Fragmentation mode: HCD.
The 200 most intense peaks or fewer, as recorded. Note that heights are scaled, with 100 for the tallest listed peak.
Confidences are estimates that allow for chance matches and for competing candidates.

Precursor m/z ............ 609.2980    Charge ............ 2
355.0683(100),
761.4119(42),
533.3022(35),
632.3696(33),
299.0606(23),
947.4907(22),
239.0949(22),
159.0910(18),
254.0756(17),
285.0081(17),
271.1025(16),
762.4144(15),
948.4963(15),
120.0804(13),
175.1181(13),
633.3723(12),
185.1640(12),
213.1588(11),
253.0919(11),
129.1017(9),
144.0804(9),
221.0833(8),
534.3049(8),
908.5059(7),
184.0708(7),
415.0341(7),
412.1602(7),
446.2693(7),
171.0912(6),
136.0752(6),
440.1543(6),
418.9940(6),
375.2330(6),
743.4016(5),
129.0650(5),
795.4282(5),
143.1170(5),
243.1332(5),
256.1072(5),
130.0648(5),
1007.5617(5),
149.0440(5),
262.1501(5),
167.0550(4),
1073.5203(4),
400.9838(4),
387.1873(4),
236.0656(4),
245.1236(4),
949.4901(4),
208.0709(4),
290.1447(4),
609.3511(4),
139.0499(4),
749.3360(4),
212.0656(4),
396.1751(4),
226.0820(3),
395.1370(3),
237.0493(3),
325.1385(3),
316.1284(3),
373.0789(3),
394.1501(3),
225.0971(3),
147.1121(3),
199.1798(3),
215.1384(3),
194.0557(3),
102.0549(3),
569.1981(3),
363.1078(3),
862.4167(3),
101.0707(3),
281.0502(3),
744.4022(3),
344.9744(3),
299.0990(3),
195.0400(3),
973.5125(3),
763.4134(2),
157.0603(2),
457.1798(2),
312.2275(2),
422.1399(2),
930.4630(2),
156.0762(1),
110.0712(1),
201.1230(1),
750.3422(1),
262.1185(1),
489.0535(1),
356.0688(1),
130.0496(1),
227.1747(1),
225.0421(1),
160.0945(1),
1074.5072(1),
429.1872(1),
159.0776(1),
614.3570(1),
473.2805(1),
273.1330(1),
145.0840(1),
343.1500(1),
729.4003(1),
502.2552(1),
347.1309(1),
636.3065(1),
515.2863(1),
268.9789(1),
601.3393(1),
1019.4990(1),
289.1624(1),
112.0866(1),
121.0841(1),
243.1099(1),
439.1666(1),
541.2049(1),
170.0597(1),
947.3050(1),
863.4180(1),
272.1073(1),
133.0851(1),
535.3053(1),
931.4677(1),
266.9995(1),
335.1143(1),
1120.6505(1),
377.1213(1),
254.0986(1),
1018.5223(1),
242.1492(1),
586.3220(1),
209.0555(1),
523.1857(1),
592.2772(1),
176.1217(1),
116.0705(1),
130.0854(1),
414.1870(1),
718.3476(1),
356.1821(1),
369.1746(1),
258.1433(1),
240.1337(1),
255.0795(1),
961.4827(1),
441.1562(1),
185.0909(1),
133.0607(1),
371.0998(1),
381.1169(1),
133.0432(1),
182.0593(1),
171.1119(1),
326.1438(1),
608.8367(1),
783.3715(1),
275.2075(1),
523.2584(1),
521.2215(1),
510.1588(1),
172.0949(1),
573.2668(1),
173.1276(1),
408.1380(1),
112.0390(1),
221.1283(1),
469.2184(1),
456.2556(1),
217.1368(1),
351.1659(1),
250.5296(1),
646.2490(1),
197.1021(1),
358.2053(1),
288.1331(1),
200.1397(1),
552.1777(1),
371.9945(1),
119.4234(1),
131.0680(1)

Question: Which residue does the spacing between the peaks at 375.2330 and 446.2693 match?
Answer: The spacing of 71.0363 matches alanine (A), whose residue mass is 71.0371.

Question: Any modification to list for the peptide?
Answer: Yes, this peptide has acetylation on the N-terminus.

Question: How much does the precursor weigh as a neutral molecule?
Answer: 1216.581 Da. Working: subtract the proton mass 1.00728 from the m/z, then multiply by 2.

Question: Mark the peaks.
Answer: 175.12: y1 +R | 262.15: y2 +S | 375.23: y3 +L | 446.27: y4 +A | 533.30: y5 +S | 632.37: y6 +V | 761.41: y7 +E | 947.49: y8 +W | 157.06: b1 +[+42.0106]-N | 271.10: b2 +N | 457.18: b3 +W | 245.12: y2-NH3 | 358.21: y3-NH3 | 515.29: y5-H2O | 614.36: y6-H2O | 743.40: y7-H2O | 930.46: y8-NH3 | 253.09: b2-H2O | 254.08: b2-NH3 | 439.17: b3-H2O | 440.15: b3-NH3 | 569.20: b4-NH3 | 129.07: a1 | 243.11: a2 | 429.19: a3 | 240.13: int VSA-H2O | 258.14: int VSA | 387.19: int EVSA | 102.05: imm(E) | 112.09: imm(R-NH3) | 159.09: imm(W) | 160.09: imm(W) iso1 | 176.12: y1 iso1 | 255.08: b2-NH3 iso1 | 272.11: b2 iso1 | 441.16: b3-NH3 iso1 | 534.30: y5 iso1 | 535.31: y5 iso2 | 633.37: y6 iso1 | 744.40: y7-H2O iso1 | 762.41: y7 iso1 | 763.41: y7 iso2 | 931.47: y8-NH3 iso1 | 948.50: y8 iso1

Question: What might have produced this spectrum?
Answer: [+42.0106]-NNWEVSALSR
Chance of being right: 0.99

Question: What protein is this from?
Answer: DNA-dependent protein kinase catalytic subunit (PRKDC, P78527), residues 811 to 820.

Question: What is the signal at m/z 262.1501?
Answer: The signal at m/z 262.1501 is annotated y2: the last 2 residues (SR), charge 1+.

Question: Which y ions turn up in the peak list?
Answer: y1, y2, y3, y4, y5, y6, y7 and y8.

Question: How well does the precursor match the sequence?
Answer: Theoretical m/z 609.2991; mass error -1.8 ppm.